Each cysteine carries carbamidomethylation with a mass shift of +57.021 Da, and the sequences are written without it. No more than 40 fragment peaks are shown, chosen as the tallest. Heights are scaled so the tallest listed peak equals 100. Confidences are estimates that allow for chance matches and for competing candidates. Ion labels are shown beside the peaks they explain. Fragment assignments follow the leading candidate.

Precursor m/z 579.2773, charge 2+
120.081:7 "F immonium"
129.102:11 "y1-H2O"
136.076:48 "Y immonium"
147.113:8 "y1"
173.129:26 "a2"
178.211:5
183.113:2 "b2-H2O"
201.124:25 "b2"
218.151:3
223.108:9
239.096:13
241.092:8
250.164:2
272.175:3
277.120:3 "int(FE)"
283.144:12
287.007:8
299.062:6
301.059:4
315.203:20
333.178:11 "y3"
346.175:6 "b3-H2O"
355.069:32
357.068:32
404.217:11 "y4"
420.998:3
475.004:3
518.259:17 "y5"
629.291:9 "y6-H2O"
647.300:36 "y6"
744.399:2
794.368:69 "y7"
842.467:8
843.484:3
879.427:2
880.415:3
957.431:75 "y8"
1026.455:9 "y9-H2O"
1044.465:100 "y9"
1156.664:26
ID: ISYFENAGEK 99%
Modified residues: none; Calculated mass: 1156.5401 Da; Precursor error: -0.0 ppm; Matched intensity: 70%; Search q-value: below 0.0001; Protein: Shootin-1-like (LOC113494772, A0A7E5VL72); Protein positions: 416-425; Protein's organism: Trichoplusia ni; Observed mass: 1156.540 Da; Residues the ladder does not order: G8-E9

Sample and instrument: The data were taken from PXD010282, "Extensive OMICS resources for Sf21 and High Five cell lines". The study's record names Spodoptera frugiperda and Trichoplusia ni. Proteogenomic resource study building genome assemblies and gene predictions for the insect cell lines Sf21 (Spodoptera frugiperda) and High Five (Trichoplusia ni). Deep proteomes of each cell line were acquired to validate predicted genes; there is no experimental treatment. Proteins were digested with trypsin. Fragment peaks have been charge-reduced to 1+ wherever their charge could be determined.